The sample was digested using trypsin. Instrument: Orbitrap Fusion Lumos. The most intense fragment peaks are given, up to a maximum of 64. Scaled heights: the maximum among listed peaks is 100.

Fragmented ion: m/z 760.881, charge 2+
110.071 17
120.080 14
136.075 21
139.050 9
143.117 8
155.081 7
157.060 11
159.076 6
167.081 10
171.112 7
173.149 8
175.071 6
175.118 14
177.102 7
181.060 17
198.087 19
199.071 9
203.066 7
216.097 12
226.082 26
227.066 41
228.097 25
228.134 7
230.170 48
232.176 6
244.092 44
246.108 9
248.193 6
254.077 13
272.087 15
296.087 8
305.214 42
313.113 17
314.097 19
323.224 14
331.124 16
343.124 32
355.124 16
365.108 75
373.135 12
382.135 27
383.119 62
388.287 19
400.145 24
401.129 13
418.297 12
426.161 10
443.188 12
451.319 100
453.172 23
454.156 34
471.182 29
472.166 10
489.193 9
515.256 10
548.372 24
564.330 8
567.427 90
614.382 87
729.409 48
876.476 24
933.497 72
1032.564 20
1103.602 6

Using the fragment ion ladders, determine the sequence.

The precursor appears at m/z 760.881 with charge 2+; its neutral mass is 1519.747 Da.

y ladder from the C-terminus, baseline water + proton = 19.018:
y1 451.319: +432.301 = K(+304.21)
y2 614.382: +163.063 = Y
y3 729.409: +115.027 = D
y4 876.476: +147.067 = F
y5 933.497: +57.021 = G
y6 1032.564: +99.067 = V
y7 1103.602: +71.038 = A
What remains between the final y ion and the whole peptide (MH+)? 417.15 = a gap that this step does not resolve

With a proton (1.007) as the starting point, the b ladder from the N-terminus reads:
b2 244.092: +243.085 = tentatively D + Q, or E + N, or G + W, order unknown
b3 331.124: +87.032 = S
b5 489.193: +158.069 = tentatively A + S, or G + T, order unknown

Between the cleavages of b 331.124 and y 1103.602, by the precursor mass: 87.04 = S

Result: <243.085>SSAVGFDYK[+304.2071], incomplete where a mass is shown.

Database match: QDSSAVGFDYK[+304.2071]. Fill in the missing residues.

243.085 = QD (calculated 243.086)
Whole peptide: calculated 1519.748 Da, measured 1519.747.

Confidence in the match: 99%
Labelled peaks: {"451.32": "y1", "614.38": "y2", "933.50": "y5", "729.41": "y3", "244.09": "b2", "305.21": "intact tag", "227.07": "b2-NH3", "471.18": "b5-H2O", "226.08": "b2-H2O", "228.10": "int. SSA-H2O", "876.48": "y4", "400.15": "b4-H2O", "136.08": "imm(Y)", "1032.56": "y6", "314.10": "b3-NH3", "313.11": "b3-H2O", "331.12": "b3", "120.08": "imm(F)", "401.13": "b4-NH3", "216.10": "a2", "157.06": "int. SS-H2O", "472.17": "b5-NH3", "246.11": "int. SSA", "489.19": "b5", "143.12": "int. AV-CO", "228.13": "int. AVG", "203.07": "int. DS", "171.11": "int. AV", "159.08": "int. SA", "175.07": "int. SS", "1103.60": "y7"}